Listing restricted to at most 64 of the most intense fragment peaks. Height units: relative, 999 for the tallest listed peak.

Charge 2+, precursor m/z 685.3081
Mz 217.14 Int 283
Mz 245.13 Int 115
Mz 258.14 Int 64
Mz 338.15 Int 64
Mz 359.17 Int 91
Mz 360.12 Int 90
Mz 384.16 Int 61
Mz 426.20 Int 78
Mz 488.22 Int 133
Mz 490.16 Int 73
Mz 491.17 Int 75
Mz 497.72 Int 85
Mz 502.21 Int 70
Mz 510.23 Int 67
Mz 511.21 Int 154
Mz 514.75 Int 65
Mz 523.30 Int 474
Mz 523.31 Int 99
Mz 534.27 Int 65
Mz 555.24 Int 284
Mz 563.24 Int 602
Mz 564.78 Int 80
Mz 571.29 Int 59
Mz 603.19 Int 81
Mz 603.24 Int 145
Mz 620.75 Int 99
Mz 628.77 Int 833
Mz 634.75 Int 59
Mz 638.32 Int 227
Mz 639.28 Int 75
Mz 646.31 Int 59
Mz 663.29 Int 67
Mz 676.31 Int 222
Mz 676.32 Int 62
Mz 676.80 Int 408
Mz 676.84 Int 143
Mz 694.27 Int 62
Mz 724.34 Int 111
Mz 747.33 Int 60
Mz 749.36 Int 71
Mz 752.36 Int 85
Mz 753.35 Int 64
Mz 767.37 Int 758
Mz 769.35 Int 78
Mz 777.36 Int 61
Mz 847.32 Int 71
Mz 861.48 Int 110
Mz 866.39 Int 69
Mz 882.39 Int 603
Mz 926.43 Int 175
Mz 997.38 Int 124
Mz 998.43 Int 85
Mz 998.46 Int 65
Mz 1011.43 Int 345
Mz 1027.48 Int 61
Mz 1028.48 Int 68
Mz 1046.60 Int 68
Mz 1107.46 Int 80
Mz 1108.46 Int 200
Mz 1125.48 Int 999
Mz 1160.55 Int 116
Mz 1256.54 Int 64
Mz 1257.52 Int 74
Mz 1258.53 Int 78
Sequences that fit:
#1 LMNEDEDGYRK	0.99
Mods: none
Formula: C56H88N16O22S
Share of listed intensity explained: 65%
Backbone bonds with an ion: 7 of 10
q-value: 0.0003
Assigned peaks: {"217.14": "a2", "245.13": "b2", "359.17": "b3", "488.22": "b4", "490.16": "internal-MNED", "497.72": "y8-17^2", "523.30": "y4", "563.24": "y9^2", "603.24": "b5", "628.77": "y10^2", "638.32": "y5", "676.31": "prec-18^2", "676.80": "prec-17^2", "749.36": "y6-18", "767.37": "y6", "847.32": "b7", "882.39": "y7", "1011.43": "y8", "1107.46": "y9-18", "1108.46": "y9-17", "1125.48": "y9", "1256.54": "y10"}

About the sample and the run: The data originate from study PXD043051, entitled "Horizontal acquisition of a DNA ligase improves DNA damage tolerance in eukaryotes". Sample origin: Adineta vaga. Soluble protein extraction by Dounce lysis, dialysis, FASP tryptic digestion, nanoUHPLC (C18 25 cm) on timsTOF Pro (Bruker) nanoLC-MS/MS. Experimental condition: material: whole animal soluble protein extract. Protease for the digest: trypsin. The instrument was timsTOF Pro.